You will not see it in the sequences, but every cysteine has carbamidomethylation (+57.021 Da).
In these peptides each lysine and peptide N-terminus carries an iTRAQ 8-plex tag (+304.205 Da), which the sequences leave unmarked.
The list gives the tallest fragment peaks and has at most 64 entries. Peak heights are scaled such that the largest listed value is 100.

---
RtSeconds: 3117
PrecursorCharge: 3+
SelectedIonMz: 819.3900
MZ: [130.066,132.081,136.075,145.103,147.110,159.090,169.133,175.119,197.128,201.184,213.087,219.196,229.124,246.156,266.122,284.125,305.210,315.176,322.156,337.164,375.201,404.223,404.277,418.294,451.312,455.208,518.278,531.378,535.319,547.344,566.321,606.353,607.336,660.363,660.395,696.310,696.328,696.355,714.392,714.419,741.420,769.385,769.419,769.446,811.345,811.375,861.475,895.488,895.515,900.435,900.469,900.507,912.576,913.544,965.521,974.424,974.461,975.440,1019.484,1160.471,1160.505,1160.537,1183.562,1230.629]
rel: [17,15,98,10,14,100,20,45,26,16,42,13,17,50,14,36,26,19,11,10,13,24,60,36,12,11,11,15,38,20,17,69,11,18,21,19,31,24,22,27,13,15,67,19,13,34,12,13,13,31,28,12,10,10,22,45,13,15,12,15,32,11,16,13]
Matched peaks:
175.119	y1 +R
246.156	y2 +A
404.223	y4 +TG
696.328	y6 +YE
811.345	y7 +D
974.424	y8 +Y
1160.505	y9 +W
404.277	b1 +V
535.319	b2 +M
606.353	b3 +A
769.419	b4 +Y
900.469	b5 +M
1183.562	b8 +PDA
741.420	a4
213.087	internal PD
284.125	internal PDA
136.075	imm(Y)
159.090	imm(W)
305.210	tag ion
Peptide call: VMAYMPDAIWYDYETGAR (confident, 99%)
Modified residues: only the fixed ones; Formula: C105[13C]7H162N25[15N]O32S2; Calculated mass: 2455.1495 Da; Mass error: -0.5 ppm; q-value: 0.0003; Protein match: P-type domain-containing protein (MGAM, A0ABI7Z024); Organism: Felis catus; Order taken from the database: P6-A8, Y13-E14, T15-G16

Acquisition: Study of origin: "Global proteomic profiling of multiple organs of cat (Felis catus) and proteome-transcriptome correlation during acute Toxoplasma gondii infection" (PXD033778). Taxon: Felis catus. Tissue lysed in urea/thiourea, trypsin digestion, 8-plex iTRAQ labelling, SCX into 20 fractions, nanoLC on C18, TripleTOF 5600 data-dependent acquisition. The sample: time: 7 days post-infection. The sample was digested using trypsin. Recorded on TripleTOF 5600.